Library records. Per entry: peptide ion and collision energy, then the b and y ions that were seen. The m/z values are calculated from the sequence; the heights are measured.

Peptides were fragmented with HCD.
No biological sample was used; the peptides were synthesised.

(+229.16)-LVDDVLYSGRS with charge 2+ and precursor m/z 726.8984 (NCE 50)
BEGIN PEAKS
262.151(60) y2
319.172(180) y3
343.254(550) b1
406.204(80) y4
442.323(150) b2
557.350(240) b3
569.268(40) y5
672.377(1000) b4
682.352(20) y6
771.445(150) b5
781.420(90) y7
884.529(30) b6
896.447(30) y8
END PEAKS

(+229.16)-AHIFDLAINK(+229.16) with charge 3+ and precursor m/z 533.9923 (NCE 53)
BEGIN PEAKS
219.637(250) b2^2
276.179(70) b3^2
301.207(620) b1
349.713(20) b4^2
376.276(130) y1
407.226(160) b5^2
438.266(1000) b2
490.319(180) y2
551.350(110) b3
603.403(50) y3
674.440(20) y4
698.419(10) b4
813.446(70) b5
END PEAKS

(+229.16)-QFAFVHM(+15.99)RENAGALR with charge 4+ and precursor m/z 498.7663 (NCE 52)
BEGIN PEAKS
120.081(1000) Imm-F
175.119(290) y1
288.203(40) y2
358.229(830) b1
359.240(150) y3
416.262(70) y4
443.746(30) y8^2
487.299(40) y5
505.297(460) b2
545.275(20) b12^3
553.786(30) b7^2
576.334(240) b3
601.342(40) y6
723.403(50) b4
730.384(40) y7
END PEAKS

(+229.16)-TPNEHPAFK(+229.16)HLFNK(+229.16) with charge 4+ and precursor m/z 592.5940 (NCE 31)
BEGIN PEAKS
331.218(71) b1
376.276(71) y1
404.711(286) b5^2
444.269(36) y5^2
488.756(71) b7^2
490.319(107) y2
494.282(71) b9^3
520.654(643) y9^3
539.968(107) b10^3
542.314(71) b3
566.340(107) y10^3
577.663(214) b11^3
622.898(36) y6^2
626.686(36) b12^3
637.387(250) y3
671.356(500) b4
679.719(36) y13^3
696.432(107) y7^2
731.950(107) y8^2
740.919(36) b9^2
750.471(71) y4
780.477(1000) y9^2
808.415(322) b5
887.530(71) y5
END PEAKS

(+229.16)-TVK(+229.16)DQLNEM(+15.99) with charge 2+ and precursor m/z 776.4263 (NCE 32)
BEGIN PEAKS
166.053(70) y1
295.096(30) y2
331.218(120) b1
409.139(40) y3
430.286(80) b2
451.789(1000) b4^2
515.818(380) b5^2
522.223(10) y4
572.361(360) b6^2
629.382(670) b7^2
650.281(30) y5
693.903(900) b8^2
787.544(50) b3
902.571(210) b4
1030.630(100) b5
1122.566(20) y7
1143.714(90) b6
1221.635(20) y8
1257.757(50) b7
1386.799(20) b8
END PEAKS

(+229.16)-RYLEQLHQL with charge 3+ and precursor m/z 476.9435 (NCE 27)
BEGIN PEAKS
132.102(31) y1
193.639(10) b1^2
260.160(156) y2
396.234(583) b4^2
397.219(42) y3
460.264(167) b5^2
516.806(427) b6^2
585.335(1000) b7^2
649.364(52) b8^2
919.520(10) b5
1032.604(83) b6
END PEAKS

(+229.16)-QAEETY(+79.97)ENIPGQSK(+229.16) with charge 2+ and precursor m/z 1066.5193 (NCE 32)
BEGIN PEAKS
358.229(240) b1
376.276(140) y1
429.266(120) b2
463.308(160) y2
558.308(170) b3
591.366(30) y3
648.388(40) y4
687.351(100) b4
745.441(1000) y5
788.399(90) b5
858.525(60) y6
972.568(60) y7
1101.610(50) y8
1160.471(40) b7
1274.514(150) b8
1344.640(30) y9
1387.598(220) b9
END PEAKS

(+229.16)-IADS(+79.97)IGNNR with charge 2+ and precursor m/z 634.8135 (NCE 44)
BEGIN PEAKS
175.119(1000) y1
289.162(180) y2
343.254(640) b1
403.205(70) y3
414.291(350) b2
460.226(260) y4
529.318(750) b3
573.310(320) y5
END PEAKS

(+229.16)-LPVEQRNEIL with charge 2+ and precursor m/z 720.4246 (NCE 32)
BEGIN PEAKS
245.186(20) y2
343.254(1000) b1
440.307(20) b2
476.793(70) b6^2
533.814(50) b7^2
539.375(70) b3
549.301(40) y9^2
598.335(370) b8^2
644.373(20) y5
654.877(230) b9^2
668.418(220) b4
772.431(230) y6
796.477(40) b5
901.474(40) y7
1000.542(30) y8
1097.595(870) y9
END PEAKS

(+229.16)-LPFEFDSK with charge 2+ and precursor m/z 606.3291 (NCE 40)
BEGIN PEAKS
147.113(320) y1
234.145(780) y2
343.254(1000) b1
349.172(130) y3
440.307(60) b2
496.240(80) y4
587.375(320) b3
625.283(30) y5
716.418(480) b4
772.351(10) y6
863.486(50) b5
869.404(80) y7
978.513(180) b6
1065.545(20) b7
END PEAKS

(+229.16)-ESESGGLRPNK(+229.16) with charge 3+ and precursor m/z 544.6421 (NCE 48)
BEGIN PEAKS
294.189(110) y3^2
359.213(530) b1
372.240(40) y4^2
376.276(600) y1
428.782(20) y5^2
446.245(330) b2
457.293(20) y6^2
485.803(20) y7^2
490.319(480) y2
523.277(110) b8^2
529.319(110) y8^2
575.287(370) b3
587.371(1000) y3
593.841(30) y9^2
628.825(30) b10^2
637.357(110) y10^2
662.319(160) b4
719.341(240) b5
776.362(650) b6
889.446(120) b7
1273.706(30) y10
END PEAKS

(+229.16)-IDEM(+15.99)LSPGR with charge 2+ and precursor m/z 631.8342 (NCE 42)
BEGIN PEAKS
175.119(741) y1
232.140(49) y2
329.193(741) y3
343.254(420) b1
416.225(259) y4
458.281(1000) b2
529.309(235) y5
587.324(691) b3
734.359(136) b4
805.387(12) y7
847.443(37) b5
934.475(25) b6
END PEAKS